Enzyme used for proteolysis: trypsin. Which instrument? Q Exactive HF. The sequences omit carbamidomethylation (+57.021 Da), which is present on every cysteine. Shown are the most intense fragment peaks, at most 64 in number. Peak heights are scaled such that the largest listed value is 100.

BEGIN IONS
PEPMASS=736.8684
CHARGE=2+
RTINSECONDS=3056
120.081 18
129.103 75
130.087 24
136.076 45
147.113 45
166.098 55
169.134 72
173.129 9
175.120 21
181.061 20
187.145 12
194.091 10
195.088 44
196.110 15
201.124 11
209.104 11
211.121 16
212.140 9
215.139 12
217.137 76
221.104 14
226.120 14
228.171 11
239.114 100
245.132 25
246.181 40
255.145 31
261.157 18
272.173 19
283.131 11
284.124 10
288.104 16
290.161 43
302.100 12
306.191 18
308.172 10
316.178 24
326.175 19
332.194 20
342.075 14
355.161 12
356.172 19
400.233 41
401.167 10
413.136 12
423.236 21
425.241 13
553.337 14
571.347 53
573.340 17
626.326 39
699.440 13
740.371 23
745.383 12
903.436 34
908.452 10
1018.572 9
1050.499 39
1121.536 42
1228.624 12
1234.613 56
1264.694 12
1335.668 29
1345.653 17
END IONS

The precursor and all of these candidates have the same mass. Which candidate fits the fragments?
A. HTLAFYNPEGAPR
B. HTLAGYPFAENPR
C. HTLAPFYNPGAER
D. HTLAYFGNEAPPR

A, sequence HTLAFYNPEGAPR.

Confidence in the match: secure
Assigned peaks:
239.11  b2
1234.61  y11
136.08  immonium Y
1121.54  y10
400.23  y4
1050.50  y9
626.33  y6
903.44  y8
255.15  y2-NH3
1335.67  y12
740.37  y7
423.24  b4
175.12  y1
272.17  y2
120.08  immonium F
211.12  a2
221.10  b2-H2O
226.12  internal-GAP
355.16  internal-PEGA
284.12  internal-PEG